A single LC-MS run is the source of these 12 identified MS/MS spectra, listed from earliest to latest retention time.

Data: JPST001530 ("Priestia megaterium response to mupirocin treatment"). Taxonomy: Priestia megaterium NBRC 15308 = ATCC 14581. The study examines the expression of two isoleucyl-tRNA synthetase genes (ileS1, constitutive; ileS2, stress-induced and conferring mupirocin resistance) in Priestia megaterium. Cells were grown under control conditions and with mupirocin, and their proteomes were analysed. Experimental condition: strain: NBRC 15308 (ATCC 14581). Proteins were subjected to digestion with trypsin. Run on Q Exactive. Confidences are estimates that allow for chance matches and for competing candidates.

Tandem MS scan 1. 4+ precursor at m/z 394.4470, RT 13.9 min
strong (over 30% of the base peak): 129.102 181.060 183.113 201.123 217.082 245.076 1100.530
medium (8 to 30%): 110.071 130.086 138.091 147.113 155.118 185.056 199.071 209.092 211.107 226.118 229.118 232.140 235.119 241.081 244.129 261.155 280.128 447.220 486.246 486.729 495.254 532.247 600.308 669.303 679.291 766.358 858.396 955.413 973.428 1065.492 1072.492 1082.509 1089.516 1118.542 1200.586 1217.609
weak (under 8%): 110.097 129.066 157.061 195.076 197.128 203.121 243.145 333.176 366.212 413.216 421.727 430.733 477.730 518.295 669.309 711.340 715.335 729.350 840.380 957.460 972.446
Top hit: LDEVEEERKGENK
P(correct): 99%
Modifications: none; Elemental formula: C64H107N19O27; Theoretical neutral mass: 1573.7584 Da; Backbone bonds with an ion: 9 of 12; Protein match: Adenylosuccinate synthetase (purA, A0A0B6AKS1); Protein's organism: Priestia megaterium
Assigned peaks: y1-H2O = 129.102 | a2 = 201.123 | y9-H2O = 1100.530 | b2 = 229.118 | y2 = 261.155 | y9 = 1118.542 | y1-NH3 = 130.086 | y10 = 1217.609 | y1 = 147.113 | y2-NH3 = 244.129 | y8^2 = 495.254 | y4 = 447.220 | y10-H2O^2 = 600.308 | y10-NH3 = 1200.586 | y8-H2O^2 = 486.246 | b2-H2O = 211.107 | y7^2 = 430.733 | y2-H2O = 243.145 | y6^2 = 366.212 | y7-H2O^2 = 421.727

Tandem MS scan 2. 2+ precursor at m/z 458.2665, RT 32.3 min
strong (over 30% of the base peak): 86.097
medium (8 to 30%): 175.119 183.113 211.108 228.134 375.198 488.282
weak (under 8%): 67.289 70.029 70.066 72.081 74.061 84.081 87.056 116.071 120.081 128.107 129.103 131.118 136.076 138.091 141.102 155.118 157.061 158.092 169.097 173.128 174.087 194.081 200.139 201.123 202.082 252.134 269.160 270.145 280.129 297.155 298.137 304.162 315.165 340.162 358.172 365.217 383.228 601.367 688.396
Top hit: LNSILAER
P(correct): 99%
Modifications: none; Elemental formula: C39H70N12O13; Theoretical neutral mass: 914.5185 Da; Backbone bonds with an ion: 6 of 7; Protein match: ATP-dependent Clp protease proteolytic subunit (clpP, A0A0B6AP00); Protein's organism: Priestia megaterium
Assigned peaks: Imm-L/I = 86.097 | internal SI-H2O = 183.113 | b2-NH3 = 211.108 | b2 = 228.134 | y4 = 488.282 | y1 = 175.119 | y3 = 375.198 | b3-H2O = 297.155 | internal SI-CO = 173.128 | b3 = 315.165 | internal SI = 201.123 | a2 = 200.139 | y6 = 688.396 | Imm-N = 87.056 | b3-NH3 = 298.137 | y5 = 601.367 | internal NS = 202.082 | y2 = 304.162 | y1-NH3 = 158.092 | internal NS-CO = 174.087 | y3-NH3 = 358.172

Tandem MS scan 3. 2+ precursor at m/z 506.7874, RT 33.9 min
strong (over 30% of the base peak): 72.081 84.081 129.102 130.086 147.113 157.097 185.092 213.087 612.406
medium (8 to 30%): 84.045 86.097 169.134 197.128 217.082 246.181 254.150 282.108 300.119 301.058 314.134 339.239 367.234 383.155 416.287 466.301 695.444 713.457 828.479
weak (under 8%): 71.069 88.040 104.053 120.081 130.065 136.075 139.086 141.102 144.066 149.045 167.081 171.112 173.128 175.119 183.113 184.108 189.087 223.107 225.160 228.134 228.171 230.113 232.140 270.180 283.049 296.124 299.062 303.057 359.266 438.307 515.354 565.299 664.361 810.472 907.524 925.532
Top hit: SPDTPVGLVK
P(correct): 99%
Modifications: none; Elemental formula: C45H77N11O15; Theoretical neutral mass: 1011.5601 Da; Backbone bonds with an ion: 9 of 9
Assigned peaks: a2 = 157.097 | b2 = 185.092 | internal PD = 213.087 | y1-H2O = 129.102 | Imm-K-NH3 = 84.081 | y6 = 612.406 | y1 = 147.113 | y1-NH3 = 130.086 | Imm-V = 72.081 | b3 = 300.119 | internal PVGL = 367.234 | b3-H2O = 282.108 | y4 = 416.287 | Imm-L/I = 86.097 | y2 = 246.181 | internal PVG = 254.150 | y7 = 713.457 | internal PDT = 314.134 | y7-H2O = 695.444 | y8 = 828.479 | internal PV-CO = 169.134 | b4-H2O = 383.155 | internal PV = 197.128 | internal PVGLV = 466.301 | internal DT = 217.082 | y5 = 515.354 | internal DT-CO = 189.087 | y9-H2O = 907.524 | internal VGL = 270.180 | y9 = 925.532 | internal PDT-H2O = 296.124 | b2-H2O = 167.081 | y8-H2O = 810.472 | internal GL = 171.112 | y2-H2O = 228.171 | y3 = 359.266 | Imm-D = 88.040

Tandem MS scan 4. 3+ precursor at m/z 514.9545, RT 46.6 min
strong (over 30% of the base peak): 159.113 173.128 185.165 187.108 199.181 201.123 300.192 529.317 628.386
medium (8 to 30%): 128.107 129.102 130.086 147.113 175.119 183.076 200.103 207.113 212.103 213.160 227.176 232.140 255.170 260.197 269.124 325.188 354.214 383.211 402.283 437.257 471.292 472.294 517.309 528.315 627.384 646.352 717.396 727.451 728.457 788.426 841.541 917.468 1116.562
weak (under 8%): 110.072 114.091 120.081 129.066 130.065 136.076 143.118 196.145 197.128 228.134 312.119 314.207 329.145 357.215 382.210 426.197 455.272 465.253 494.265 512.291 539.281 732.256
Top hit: SILIAQEAAEDVKR
P(correct): 99%
Modifications: none; Elemental formula: C66H115N19O23; Theoretical neutral mass: 1541.8413 Da; Backbone bonds with an ion: 10 of 13; Protein match: Septum site-determining protein divIVA (divIVA, A0A0B6AXS6); Protein's organism: Priestia megaterium
Assigned peaks: a2 = 173.128 | b2 = 201.123 | y1 = 175.119 | y7 = 788.426 | y8 = 917.468 | y3 = 402.283 | y10 = 1116.562 | y6 = 717.396 | y4 = 517.309 | y5 = 646.352 | b3 = 314.207 | internal AQE = 329.145

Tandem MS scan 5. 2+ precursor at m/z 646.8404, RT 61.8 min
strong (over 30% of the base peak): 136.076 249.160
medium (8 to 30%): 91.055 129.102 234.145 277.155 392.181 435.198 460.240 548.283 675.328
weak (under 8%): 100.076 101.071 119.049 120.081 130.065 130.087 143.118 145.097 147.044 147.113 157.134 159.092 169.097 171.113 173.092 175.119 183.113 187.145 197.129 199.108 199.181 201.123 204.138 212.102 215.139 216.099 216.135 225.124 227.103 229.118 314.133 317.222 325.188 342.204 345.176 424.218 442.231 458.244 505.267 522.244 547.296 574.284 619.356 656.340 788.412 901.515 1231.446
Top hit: YLDLITNPESK
P(correct): 99%
Modifications: none; Elemental formula: C58H93N13O20; Theoretical neutral mass: 1291.6660 Da; Backbone bonds with an ion: 8 of 10; Protein match: Lysine--tRNA ligase (lysS, A0A0B6AJP7); Protein's organism: Priestia megaterium
Assigned peaks: Imm-Y = 136.076 | a2 = 249.160 | b3 = 392.181 | y4 = 460.240 | b2 = 277.155 | y2 = 234.145 | y1-H2O = 129.102 | y6 = 675.328 | internal LD = 229.118 | internal PE = 227.103 | internal LD-CO = 201.123 | y7 = 788.412 | y1 = 147.113 | y4-H2O = 442.231 | internal PES = 314.133 | internal IT-H2O = 197.129 | y5 = 574.284 | internal LDL = 342.204 | y1-NH3 = 130.087 | internal IT = 215.139 | internal PE-CO = 199.108 | internal IT-CO = 187.145 | y3-H2O = 345.176 | y2-H2O = 216.135 | internal TN = 216.099 | internal NP = 212.102 | b4 = 505.267

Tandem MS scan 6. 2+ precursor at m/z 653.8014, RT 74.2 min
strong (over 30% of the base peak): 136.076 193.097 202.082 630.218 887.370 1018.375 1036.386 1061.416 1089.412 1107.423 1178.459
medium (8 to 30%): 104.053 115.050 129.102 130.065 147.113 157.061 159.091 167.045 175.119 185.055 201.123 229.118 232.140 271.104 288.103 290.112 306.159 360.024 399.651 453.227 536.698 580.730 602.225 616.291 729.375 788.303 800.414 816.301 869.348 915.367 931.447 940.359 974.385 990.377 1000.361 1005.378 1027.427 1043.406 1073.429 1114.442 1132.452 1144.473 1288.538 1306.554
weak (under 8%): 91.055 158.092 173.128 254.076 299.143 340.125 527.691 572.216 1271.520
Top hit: SNSSMALYFMR
P(correct): 99%
Modifications: none; Elemental formula: C56H87N15O17S2; Theoretical neutral mass: 1305.5846 Da; Backbone bonds with an ion: 8 of 10; Protein match: Glycosyl transferases group 1 family protein (BG04_3406, A0A0B6AVE4); Protein's organism: Priestia megaterium
Assigned peaks: Imm-Y = 136.076 | b2 = 202.082 | y6 = 800.414 | y4 = 616.291 | y1 = 175.119 | y5 = 729.375 | b2-NH3 = 185.055 | y3 = 453.227 | Imm-M = 104.053 | y7 = 931.447 | b3-H2O = 271.104 | y2 = 306.159 | y1-NH3 = 158.092

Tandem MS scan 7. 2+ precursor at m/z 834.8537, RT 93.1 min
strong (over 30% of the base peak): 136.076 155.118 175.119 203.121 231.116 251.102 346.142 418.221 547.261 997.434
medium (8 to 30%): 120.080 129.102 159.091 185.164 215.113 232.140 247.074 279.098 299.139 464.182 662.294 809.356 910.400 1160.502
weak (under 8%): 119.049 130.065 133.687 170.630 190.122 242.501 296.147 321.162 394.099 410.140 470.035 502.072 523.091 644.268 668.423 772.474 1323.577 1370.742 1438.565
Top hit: VMDYYSTFDEWGR
P(correct): 99%
Modifications: none; Elemental formula: C76H101N17O24S; Theoretical neutral mass: 1667.6926 Da; Backbone bonds with an ion: 11 of 12; Protein match: UbiE/COQ5 methyltransferase family protein (BG04_5694, A0A0B6AQJ1); Protein's organism: Priestia megaterium
Assigned peaks: y8 = 997.434 | Imm-Y = 136.076 | a2 = 203.121 | b3 = 346.142 | y4 = 547.261 | b2 = 231.116 | y3 = 418.221 | internal YS = 251.102 | y1 = 175.119 | y9 = 1160.502 | internal MD = 247.074 | Imm-F = 120.080 | y2 = 232.140 | internal DY = 279.098 | y7 = 910.400 | Imm-W = 159.091 | y5 = 662.294 | y2-NH3 = 215.113 | y6 = 809.356 | y5-H2O = 644.268 | y10 = 1323.577 | internal MDY = 410.140

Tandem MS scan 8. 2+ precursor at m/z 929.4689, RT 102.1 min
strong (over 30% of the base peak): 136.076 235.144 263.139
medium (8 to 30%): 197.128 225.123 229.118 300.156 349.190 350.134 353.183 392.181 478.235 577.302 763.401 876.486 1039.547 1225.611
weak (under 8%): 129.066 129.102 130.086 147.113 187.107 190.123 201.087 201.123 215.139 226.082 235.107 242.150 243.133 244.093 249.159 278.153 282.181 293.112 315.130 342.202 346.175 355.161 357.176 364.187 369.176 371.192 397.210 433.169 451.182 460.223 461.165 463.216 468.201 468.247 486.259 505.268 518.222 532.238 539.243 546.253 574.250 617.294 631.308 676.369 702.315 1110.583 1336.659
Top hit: YVELQDAYISVVEAMK
P(correct): 99%
Modifications: none; Elemental formula: C84H132N18O27S; Theoretical neutral mass: 1856.9230 Da; Backbone bonds with an ion: 14 of 15; Protein match: CTP synthase (pyrG, A0A0B6AQC6); Protein's organism: Priestia megaterium
Assigned peaks: a2 = 235.144 | Imm-Y = 136.076 | b2 = 263.139 | b3 = 392.181 | y7 = 763.401 | y5 = 577.302 | y3 = 349.190 | internal VE = 229.118 | y8 = 876.486 | y4 = 478.235 | internal ELQ-H2O = 353.183 | internal VEA = 300.156 | internal EL-H2O = 225.123 | y9 = 1039.547 | internal DAY = 350.134 | y11 = 1225.611 | y2 = 278.153 | internal QD = 244.093 | y1 = 147.113 | y10 = 1110.583 | y4-H2O = 460.223 | internal EL-CO = 215.139 | y1-H2O = 129.102 | y6 = 676.369 | internal LQ = 242.150 | internal QDA = 315.130 | y1-NH3 = 130.086 | internal LQD = 357.176 | internal IS = 201.123 | internal DAYI = 463.216 | b4 = 505.268 | a3 = 364.187 | internal VEL = 342.202 | internal EL = 243.133 | internal AY = 235.107 | internal EA = 201.087 | internal SV = 187.107 | internal ELQ = 371.192

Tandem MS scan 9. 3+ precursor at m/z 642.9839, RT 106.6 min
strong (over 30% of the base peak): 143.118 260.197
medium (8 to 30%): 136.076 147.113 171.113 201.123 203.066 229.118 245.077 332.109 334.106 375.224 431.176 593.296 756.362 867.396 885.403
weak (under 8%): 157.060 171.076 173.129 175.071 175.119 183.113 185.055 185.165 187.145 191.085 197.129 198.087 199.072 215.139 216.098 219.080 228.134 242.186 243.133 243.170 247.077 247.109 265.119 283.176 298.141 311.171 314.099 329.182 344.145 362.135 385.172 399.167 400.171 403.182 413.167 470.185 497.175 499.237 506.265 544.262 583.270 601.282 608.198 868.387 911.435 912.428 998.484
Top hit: GISDEVINTIEYSMDLK
P(correct): 99%
Modifications: none; Elemental formula: C83H135N19O31S; Theoretical neutral mass: 1925.9292 Da; Backbone bonds with an ion: 10 of 16; Protein match: carbonic anhydrase (BG04_1864, A0A0B6ANY1); Protein's organism: Priestia megaterium
Assigned peaks: a2 = 143.118 | y2 = 260.197 | y7 = 885.403 | internal SMD = 334.106 | internal SD = 203.066 | y6 = 756.362 | internal SDE = 332.109 | y5 = 593.296 | Imm-Y = 136.076 | b2 = 171.113 | y1 = 147.113 | internal SDEV = 431.176 | y3 = 375.224 | internal EV = 229.118 | internal DE = 245.077 | y7-H2O = 867.396 | internal IS = 201.123 | internal INT-H2O = 311.171 | internal NT-H2O = 198.087 | internal NT = 216.098 | internal TI = 215.139 | internal IS-H2O = 183.113 | y4 = 506.265 | internal TI-CO = 187.145 | b6-H2O = 583.270 | internal SD-CO = 175.071 | internal DEV = 344.145 | internal IE = 243.133 | internal SM-CO = 191.085 | b6 = 601.282 | internal SM = 219.080 | y2-H2O = 242.186 | internal SD-H2O = 185.055 | internal MD = 247.077 | internal IN = 228.134 | b9-NH3 = 912.428 | internal SDE-H2O = 314.099 | internal TI-H2O = 197.129 | internal INT = 329.182 | y8 = 998.484 | y2-NH3 = 243.170 | internal IS-CO = 173.129

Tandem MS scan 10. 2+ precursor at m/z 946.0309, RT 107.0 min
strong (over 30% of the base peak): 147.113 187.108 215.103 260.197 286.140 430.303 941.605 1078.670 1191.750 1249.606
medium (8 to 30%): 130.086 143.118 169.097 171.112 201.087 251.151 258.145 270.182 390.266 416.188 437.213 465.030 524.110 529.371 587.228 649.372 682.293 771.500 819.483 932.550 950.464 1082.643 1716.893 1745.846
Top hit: DVAEDGILHGLELVGLLK
P(correct): 99%
Modifications: none; Elemental formula: C85H143N21O27; Theoretical neutral mass: 1890.0462 Da; Backbone bonds with an ion: 12 of 17; Protein match: Cof-like hydrolase family protein (BG04_3636, A0A0B6AQ75); Protein's organism: Priestia megaterium
Assigned peaks: a2 = 187.108 | y4 = 430.303 | y9 = 941.605 | b2 = 215.103 | b12 = 1249.606 | y1 = 147.113 | y2 = 260.197 | y10 = 1078.670 | b3 = 286.140 | y11 = 1191.750 | internal VA = 171.112 | y1-NH3 = 130.086 | internal AE = 201.087 | internal HGLE = 437.213 | y7 = 771.500 | b9 = 950.464 | y5 = 529.371 | b6 = 587.228 | internal VA-CO = 143.118 | internal LVG = 270.182 | internal LH = 251.151 | a3 = 258.145

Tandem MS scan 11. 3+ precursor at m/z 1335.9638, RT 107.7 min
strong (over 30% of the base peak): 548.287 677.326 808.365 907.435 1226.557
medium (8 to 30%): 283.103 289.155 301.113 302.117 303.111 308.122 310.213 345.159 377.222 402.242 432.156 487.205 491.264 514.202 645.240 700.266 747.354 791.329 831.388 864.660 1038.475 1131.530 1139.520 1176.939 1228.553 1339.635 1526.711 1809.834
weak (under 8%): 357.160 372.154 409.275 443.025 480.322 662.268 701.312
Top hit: GILGYSEEPLVSGDYNGNINSSTIDALSTMVMEGNMVK
P(correct): 90%
Modifications: none; Elemental formula: C170H273N43O62S3; Theoretical neutral mass: 4004.8693 Da; Backbone bonds with an ion: 10 of 37; Protein match: Glyceraldehyde-3-phosphate dehydrogenase (gap, A0AAX6BS42); Protein's organism: Priestia megaterium
Assigned peaks: y5 = 548.287 | y7 = 808.365 | y11 = 1226.557 | y6 = 677.326 | y8 = 907.435 | y3 = 377.222 | y10 = 1139.520 | y4 = 491.264 | internal EGN-H2O = 283.103 | internal GNM = 303.111 | y9 = 1038.475 | y12 = 1339.635 | internal GYS = 308.122 | internal NMV = 345.159 | internal MEGN = 432.156 | b8-H2O = 831.388 | internal PLV = 310.213 | y7-NH3 = 791.329 | internal EGN = 301.113 | y17-NH3 = 1809.834

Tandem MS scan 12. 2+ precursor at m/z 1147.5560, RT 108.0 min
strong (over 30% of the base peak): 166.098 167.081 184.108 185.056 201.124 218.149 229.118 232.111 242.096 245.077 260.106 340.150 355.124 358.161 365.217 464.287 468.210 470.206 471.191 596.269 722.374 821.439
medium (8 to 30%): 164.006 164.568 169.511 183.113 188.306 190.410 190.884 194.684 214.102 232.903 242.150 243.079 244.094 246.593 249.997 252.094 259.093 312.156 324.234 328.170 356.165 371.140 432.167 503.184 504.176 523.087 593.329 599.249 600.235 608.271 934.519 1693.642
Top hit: QMIDEMQDQLQIVEEVFAK
P(correct): 90%
Modifications: none; Elemental formula: C99H160N24O34S2; Theoretical neutral mass: 2293.0970 Da; Backbone bonds with an ion: 8 of 18; Protein match: ATP synthase subunit delta (atpH, A0A0B6A7Z2); Protein's organism: Priestia megaterium
Assigned peaks: internal IDE = 358.161 | y3 = 365.217 | b4-H2O = 470.206 | y4 = 464.287 | b2 = 260.106 | a2 = 232.111 | b2-H2O = 242.096 | y6 = 722.374 | y2 = 218.149 | internal IDE-H2O = 340.150 | y7 = 821.439 | b4-NH3 = 471.191 | y2-NH3 = 201.124 | b3-NH3 = 356.165 | internal DEMQ = 504.176 | y5 = 593.329 | b5-H2O = 599.249 | b2-NH3 = 243.079 | y8 = 934.519 | b5-NH3 = 600.235